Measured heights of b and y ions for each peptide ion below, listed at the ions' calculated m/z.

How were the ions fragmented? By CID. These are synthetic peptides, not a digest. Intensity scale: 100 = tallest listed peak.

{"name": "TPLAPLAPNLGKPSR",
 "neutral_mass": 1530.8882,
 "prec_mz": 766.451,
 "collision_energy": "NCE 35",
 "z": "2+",
 "mz": [262.151, 312.192, 359.204, 383.229, 386.227, 434.754, 470.272, 480.282, 487.299, 526.814, 544.320, 575.341, 587.353, 593.366, 610.859, 635.880, 657.404, 664.403, 667.401, 679.396, 715.928, 771.447, 868.500, 939.537, 988.583, 1045.604, 1052.621, 1149.674, 1173.699, 1220.711, 1270.752, 1333.795, 1357.784, 1430.848],
 "rel_int": [1, 7, 7, 16, 1, 1, 4, 1, 1, 1, 4, 45, 1, 4, 19, 1, 1, 10, 12, 1, 7, 1, 43, 14, 2, 1, 4, 100, 5, 7, 1, 3, 1, 1],
 "assignment": ["y2", "b3", "y3", "b4", "y7(2+)", "y8(2+)", "y9(2+)", "b5", "y4", "y10(2+)", "y5", "y11(2+)", "b12(2+)", "b6", "y12(2+)", "b13(2+)", "y6", "b7", "y13(2+)", "b14(2+)", "y14(2+)", "y7", "y8", "y9", "b10", "b11", "y10", "y11", "b12", "y12", "b13", "y13", "b14", "y14"]}

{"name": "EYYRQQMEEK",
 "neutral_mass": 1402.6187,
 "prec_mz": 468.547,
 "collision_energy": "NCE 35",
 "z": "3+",
 "mz": [138.581, 147.113, 203.103, 268.623, 276.155, 293.113, 332.652, 396.681, 405.198, 474.732, 500.221, 536.238, 556.264, 564.743, 612.278, 629.264, 637.795, 664.297, 740.336, 792.356, 868.395, 1111.520],
 "rel_int": [1, 6, 1, 10, 14, 2, 6, 17, 37, 55, 1, 100, 37, 5, 3, 3, 3, 13, 1, 9, 1, 1],
 "assignment": ["y2(2+)", "y1", "y3(2+)", "y4(2+)", "y2", "b2", "y5(2+)", "y6(2+)", "y3", "y7(2+)", "b7(2+)", "y4", "y8(2+)", "b8(2+)", "b4", "b9(2+)", "y9(2+)", "y5", "b5", "y6", "b6", "y8"]}

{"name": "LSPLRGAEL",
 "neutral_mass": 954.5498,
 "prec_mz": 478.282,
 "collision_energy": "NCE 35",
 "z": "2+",
 "mz": [201.123, 261.145, 284.184, 298.176, 312.695, 332.182, 348.214, 378.224, 389.203, 411.260, 412.735, 421.740, 545.304, 567.361, 624.383, 658.388, 695.420, 755.441, 824.462, 842.473],
 "rel_int": [6, 1, 1, 1, 2, 1, 1, 100, 1, 1, 9, 7, 1, 1, 1, 1, 2, 20, 3, 1],
 "assignment": ["b2", "y2", "b5(2+)", "b3", "b6(2+)", "y3", "b7(2+)", "y7(2+)", "y4", "b4", "b8(2+)", "y8(2+)", "y5", "b5", "b6", "y6", "b7", "y7", "b8", "y8"]}

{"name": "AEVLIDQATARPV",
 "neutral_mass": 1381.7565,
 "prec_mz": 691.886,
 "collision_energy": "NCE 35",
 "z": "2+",
 "mz": [201.087, 215.139, 300.155, 371.240, 371.714, 413.239, 429.227, 442.277, 485.769, 526.324, 542.311, 543.325, 584.820, 591.846, 614.362, 633.346, 641.350, 656.367, 742.421, 769.409, 840.446, 857.448, 941.494, 970.532, 1012.531, 1083.616, 1168.632, 1182.684, 1265.685, 1311.727],
 "rel_int": [3, 11, 16, 22, 4, 30, 1, 17, 12, 38, 15, 25, 13, 28, 23, 16, 7, 14, 7, 15, 15, 100, 13, 42, 20, 11, 45, 2, 1, 1],
 "assignment": ["b2", "y2", "b3", "y3", "y7(2+)", "b4", "y8(2+)", "y4", "y9(2+)", "b5", "y10(2+)", "y5", "b11(2+)", "y11(2+)", "y6", "b12(2+)", "b6", "y12(2+)", "y7", "b7", "b8", "y8", "b9", "y9", "b10", "y10", "b11", "y11", "b12", "y12"]}

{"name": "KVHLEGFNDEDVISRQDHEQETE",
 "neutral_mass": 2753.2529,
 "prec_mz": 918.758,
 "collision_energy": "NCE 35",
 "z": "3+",
 "mz": [304.182, 365.230, 378.151, 406.227, 444.173, 463.248, 478.314, 506.209, 508.202, 520.762, 585.283, 586.252, 607.356, 635.252, 642.796, 664.378, 686.310, 692.331, 735.845, 748.873, 772.311, 792.389, 793.358, 811.446, 857.879, 870.439, 925.489, 934.469, 972.414, 991.982, 1015.396, 1040.516, 1045.948, 1060.511, 1074.459, 1125.033, 1138.981, 1169.559, 1171.497, 1189.062, 1195.523, 1253.583, 1258.529, 1264.052, 1284.585, 1304.107, 1313.586, 1371.614, 1383.654, 1470.682, 1496.738, 1583.770, 1585.709, 1714.751, 1982.957],
 "rel_int": [2, 8, 3, 3, 4, 7, 13, 8, 1, 2, 7, 5, 28, 10, 14, 8, 18, 25, 45, 18, 48, 6, 88, 12, 48, 100, 5, 10, 5, 72, 8, 27, 15, 69, 100, 81, 76, 6, 13, 33, 98, 12, 18, 50, 29, 4, 26, 8, 7, 2, 3, 2, 3, 1, 2],
 "assignment": ["b5(2+)", "b3", "y3", "b7(2+)", "y7(2+)", "b8(2+)", "b4", "y4", "y8(2+)", "b9(2+)", "b10(2+)", "y9(2+)", "b5", "y5", "b11(2+)", "b6", "y11(2+)", "b12(2+)", "y12(2+)", "b13(2+)", "y6", "b14(2+)", "y13(2+)", "b7", "y14(2+)", "b15(2+)", "b8", "b16(2+)", "y16(2+)", "b17(2+)", "y8", "b9", "y17(2+)", "b18(2+)", "y18(2+)", "b19(2+)", "y19(2+)", "b10", "y9", "b20(2+)", "y20(2+)", "b21(2+)", "y10", "y21(2+)", "b11", "b22(2+)", "y22(2+)", "y11", "b12", "y12", "b13", "b14", "y13", "y14", "b17"]}

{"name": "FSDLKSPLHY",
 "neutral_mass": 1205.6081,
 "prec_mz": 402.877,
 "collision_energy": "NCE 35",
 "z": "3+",
 "mz": [160.074, 182.081, 235.108, 265.142, 296.160, 308.658, 319.140, 339.676, 350.135, 372.706, 388.203, 429.248, 432.224, 444.745, 463.219, 486.761, 513.274, 529.277, 530.277, 591.314, 616.309, 678.346, 744.404, 775.398, 857.488, 888.483],
 "rel_int": [1, 7, 13, 9, 6, 21, 5, 5, 44, 6, 2, 100, 4, 3, 10, 72, 13, 18, 97, 10, 26, 1, 1, 1, 1, 1],
 "assignment": ["y2(2+)", "y1", "b2", "y4(2+)", "b5(2+)", "y5(2+)", "y2", "b6(2+)", "b3", "y6(2+)", "b7(2+)", "y7(2+)", "y3", "b8(2+)", "b4", "y8(2+)", "b9(2+)", "y4", "y9(2+)", "b5", "y5", "b6", "y6", "b7", "y7", "b8"]}

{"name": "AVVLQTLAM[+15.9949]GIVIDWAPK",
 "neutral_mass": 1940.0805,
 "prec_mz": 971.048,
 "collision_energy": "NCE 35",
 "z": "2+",
 "mz": [315.203, 383.265, 501.282, 511.324, 573.305, 612.372, 616.309, 665.365, 725.456, 729.393, 796.493, 828.461, 836.461, 935.529, 941.545, 943.528, 998.567, 1000.550, 1113.634, 1145.602, 1212.702, 1216.639, 1325.786, 1329.724, 1430.771, 1440.813, 1558.830, 1626.892, 1671.914, 1697.929, 1794.982],
 "rel_int": [22, 6, 23, 5, 1, 7, 100, 2, 15, 65, 24, 80, 39, 3, 16, 56, 60, 20, 57, 50, 50, 85, 71, 20, 29, 11, 5, 33, 2, 43, 1],
 "assignment": ["y3", "b4", "y4", "b5", "y10(2+)", "b6", "y5", "y12(2+)", "b7", "y6", "b8", "y7", "y15(2+)", "y17(2+)", "y8", "b9", "y9", "b10", "b11", "y10", "b12", "y11", "b13", "y12", "y13", "b14", "y14", "b15", "y15", "b16", "b17"]}

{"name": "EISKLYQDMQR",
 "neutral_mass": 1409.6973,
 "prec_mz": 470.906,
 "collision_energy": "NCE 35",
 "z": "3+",
 "mz": [152.092, 175.119, 217.613, 243.134, 275.126, 286.176, 303.178, 330.166, 339.155, 367.708, 420.687, 431.737, 434.218, 458.261, 477.229, 489.251, 541.277, 549.245, 571.345, 584.793, 618.800, 641.335, 677.304, 734.408, 840.367, 862.467, 953.451, 977.494],
 "rel_int": [1, 5, 5, 3, 10, 1, 30, 11, 55, 4, 39, 1, 22, 3, 26, 1, 12, 100, 1, 59, 1, 1, 30, 2, 1, 1, 1, 1],
 "assignment": ["y2(2+)", "y1", "y3(2+)", "b2", "y4(2+)", "b5(2+)", "y2", "b3", "y5(2+)", "b6(2+)", "y6(2+)", "b7(2+)", "y3", "b4", "y7(2+)", "b8(2+)", "y8(2+)", "y4", "b5", "y9(2+)", "b10(2+)", "y10(2+)", "y5", "b6", "y6", "b7", "y7", "b8"]}

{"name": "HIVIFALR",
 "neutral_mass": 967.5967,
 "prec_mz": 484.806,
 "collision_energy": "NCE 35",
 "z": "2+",
 "mz": [175.119, 232.155, 251.150, 288.203, 310.200, 341.208, 350.219, 359.240, 416.276, 463.303, 506.309, 610.371, 619.393, 681.408, 718.461, 794.492, 831.545],
 "rel_int": [9, 1, 37, 4, 4, 17, 30, 2, 2, 5, 7, 3, 21, 2, 100, 4, 14],
 "assignment": ["y1", "b4(2+)", "b2", "y2", "y5(2+)", "b6(2+)", "b3", "y3", "y7(2+)", "b4", "y4", "b5", "y5", "b6", "y6", "b7", "y7"]}

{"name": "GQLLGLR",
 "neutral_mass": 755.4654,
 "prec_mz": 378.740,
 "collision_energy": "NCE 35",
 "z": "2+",
 "mz": [175.119, 186.087, 286.200, 288.203, 299.171, 345.224, 350.229, 412.255, 458.309, 469.277, 571.393, 582.361, 699.451],
 "rel_int": [5, 53, 1, 5, 54, 51, 13, 30, 74, 3, 100, 5, 1],
 "assignment": ["y1", "b2", "y5(2+)", "y2", "b3", "y3", "y6(2+)", "b4", "y4", "b5", "y5", "b6", "y6"]}

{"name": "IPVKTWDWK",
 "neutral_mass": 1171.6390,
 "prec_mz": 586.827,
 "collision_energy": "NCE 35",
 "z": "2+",
 "mz": [211.144, 270.181, 310.213, 333.192, 363.221, 368.177, 432.224, 438.307, 448.219, 481.758, 530.285, 539.355, 634.298, 725.434, 735.346, 840.461, 863.441, 962.509, 1026.541, 1059.562],
 "rel_int": [2, 3, 2, 73, 1, 1, 1, 4, 2, 3, 57, 2, 3, 2, 12, 100, 8, 7, 5, 3],
 "assignment": ["b2", "b5(2+)", "b3", "y2", "b6(2+)", "y5(2+)", "y6(2+)", "b4", "y3", "y7(2+)", "y8(2+)", "b5", "y4", "b6", "y5", "b7", "y6", "y7", "b8", "y8"]}

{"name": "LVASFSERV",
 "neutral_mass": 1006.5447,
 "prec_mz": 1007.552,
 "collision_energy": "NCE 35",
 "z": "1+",
 "mz": [371.229, 403.230, 490.262, 518.297, 605.329, 637.330, 724.362, 734.372, 795.400, 890.473, 894.468],
 "rel_int": [2, 5, 11, 5, 4, 12, 11, 6, 10, 100, 2],
 "assignment": ["b4", "y3", "y4", "b5", "b6", "y5", "y6", "b7", "y7", "b8", "y8"]}